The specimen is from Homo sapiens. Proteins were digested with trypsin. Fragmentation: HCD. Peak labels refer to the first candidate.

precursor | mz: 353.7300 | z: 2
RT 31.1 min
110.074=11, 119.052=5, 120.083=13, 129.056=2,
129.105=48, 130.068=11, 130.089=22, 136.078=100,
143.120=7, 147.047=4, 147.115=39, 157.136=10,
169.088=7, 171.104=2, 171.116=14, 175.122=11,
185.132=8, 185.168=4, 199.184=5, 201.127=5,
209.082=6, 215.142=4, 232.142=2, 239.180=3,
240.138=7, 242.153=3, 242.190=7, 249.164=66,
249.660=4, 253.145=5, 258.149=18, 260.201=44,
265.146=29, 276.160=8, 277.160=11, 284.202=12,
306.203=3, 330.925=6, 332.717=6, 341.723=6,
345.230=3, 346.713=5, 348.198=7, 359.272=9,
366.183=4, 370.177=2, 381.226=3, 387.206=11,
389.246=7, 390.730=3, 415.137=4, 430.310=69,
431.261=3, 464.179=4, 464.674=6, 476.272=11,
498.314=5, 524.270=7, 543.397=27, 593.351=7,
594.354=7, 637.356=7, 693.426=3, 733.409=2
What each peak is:
- y1-H2O, 129.105
- y1-NH3, 130.089
- imm(Y), 136.078
- int. AV-CO, 143.120
- y1, 147.115
- int. IA-CO, 157.136
- int. AV, 171.116
- int. IA, 185.132
- y2-H2O, 242.190
- a2, 249.164
- y2, 260.201
- b2, 277.160
- int. IAV, 284.202
- b3, 348.198
- y3, 359.272
- y4, 430.310
- y5, 543.397
Sequences that fit:
- YIAVLK (fairly high)
PTMs: none; Mass error: +4.1 ppm; Intensity explained: 63%; Cleavages seen: 5 of 5; Stretches of unproven order: none